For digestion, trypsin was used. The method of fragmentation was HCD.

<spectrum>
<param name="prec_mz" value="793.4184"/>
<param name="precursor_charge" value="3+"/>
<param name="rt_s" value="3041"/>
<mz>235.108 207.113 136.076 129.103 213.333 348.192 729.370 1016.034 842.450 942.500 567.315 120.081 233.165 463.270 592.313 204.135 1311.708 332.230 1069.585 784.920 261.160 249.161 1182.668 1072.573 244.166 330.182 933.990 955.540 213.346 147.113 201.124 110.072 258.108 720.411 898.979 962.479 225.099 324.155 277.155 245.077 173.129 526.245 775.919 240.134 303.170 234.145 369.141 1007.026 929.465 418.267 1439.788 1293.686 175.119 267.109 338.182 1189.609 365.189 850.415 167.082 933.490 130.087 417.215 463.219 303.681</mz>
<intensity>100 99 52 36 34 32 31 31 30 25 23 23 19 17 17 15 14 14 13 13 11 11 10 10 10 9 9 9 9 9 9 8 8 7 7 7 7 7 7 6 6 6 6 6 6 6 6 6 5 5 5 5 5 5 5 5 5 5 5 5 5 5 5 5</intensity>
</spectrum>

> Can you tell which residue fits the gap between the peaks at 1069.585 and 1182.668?
The observed gap, 113.083, agrees with the residue mass of leucine or isoleucine (L/I), 113.084.

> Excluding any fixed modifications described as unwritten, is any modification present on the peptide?
None.

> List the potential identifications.
AYIFSIDEKELNILHEMKGK, probability 99%

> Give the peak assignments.
110.072 is immonium H; 120.081 is immonium F; 129.103 is y1-H2O; 130.087 is y1-NH3; 136.076 is immonium Y; 147.113 is y1; 173.129 is int. SI-CO; 201.124 is int. SI; 204.135 is y2; 207.113 is a2; 233.165 is int. IF-CO; 235.108 is b2; 245.077 is int. DE; 249.161 is int. YI-CO; 261.160 is int. IF; 267.109 is int. HE; 277.155 is int. YI; 330.182 is b3-H2O; 332.230 is y3; 348.192 is b3; 365.189 is y6++; 463.219 is int. FSID; 463.270 is y4; 526.245 is int. HEMK; 592.313 is y5; 720.411 is y12++; 729.370 is y6; 775.919 is y13-H2O++; 784.920 is y13++; 842.450 is y7; 898.979 is y15++; 933.490 is y16-H2O++; 933.990 is y16-NH3++; 942.500 is y16++; 955.540 is y8; 1007.026 is y17-H2O++; 1016.034 is y17++; 1069.585 is y9; 1072.573 is y18++; 1182.668 is y10; 1311.708 is y11

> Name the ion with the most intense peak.
The ion b2 accounts for m/z 235.108: the first 2 residues (AY), charge 1+.